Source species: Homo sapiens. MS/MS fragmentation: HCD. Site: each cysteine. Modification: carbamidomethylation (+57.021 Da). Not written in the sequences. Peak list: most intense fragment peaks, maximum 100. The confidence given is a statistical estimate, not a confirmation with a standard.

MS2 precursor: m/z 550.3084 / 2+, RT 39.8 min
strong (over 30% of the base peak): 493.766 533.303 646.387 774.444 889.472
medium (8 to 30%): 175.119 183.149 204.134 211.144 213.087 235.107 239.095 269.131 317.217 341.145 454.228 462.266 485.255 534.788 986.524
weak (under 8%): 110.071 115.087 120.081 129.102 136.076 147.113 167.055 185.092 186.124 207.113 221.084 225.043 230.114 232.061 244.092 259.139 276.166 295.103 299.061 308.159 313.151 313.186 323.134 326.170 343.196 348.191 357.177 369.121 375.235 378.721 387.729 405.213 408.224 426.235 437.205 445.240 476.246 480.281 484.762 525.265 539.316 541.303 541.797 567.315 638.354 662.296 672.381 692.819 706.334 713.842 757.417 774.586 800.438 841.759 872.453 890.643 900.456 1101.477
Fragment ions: {"y1 +R": 175.119, "y2 +T": 276.166, "y3 +V": 375.235, "y4 +S": 462.266, "y5 +A": 533.303, "y6 +L": 646.387, "y7 +Q": 774.444, "y7(2+)": 387.729, "y8 +D": 889.472, "y8(2+)": 445.240, "y9 +P": 986.524, "y9(2+)": 493.766, "b2 +LP": 211.144, "b3 +D": 326.170, "b4 +Q": 454.228, "b5 +L": 567.315, "b6 +A": 638.354, "y2-17": 259.139, "y7-17": 757.417, "y7-18(2+)": 378.721, "y8-17": 872.453, "y9-18(2+)": 484.762, "y9-17(2+)": 485.255, "b3-18": 308.159, "b4-17": 437.205, "a2": 183.149, "a4": 426.235, "a5": 539.316, "parent-18(2+)": 541.303, "parent-17(2+)": 541.797, "internal-PD-28": 185.092, "internal-PD": 213.087, "internal-DQ": 244.092, "internal-QLA": 313.186, "internal-PDQ": 341.145, "internal-DQL": 357.177, "internal-PDQLA": 525.265}
Suggested sequence: LPDQLASVTR (prob. 0.99)
Modified residues: none; Precursor mass error: -1.0 ppm; Explained intensity: 77%; Taxon: Homo sapiens; Measured neutral mass: 1098.602 Da; Residues the ladder does not order: none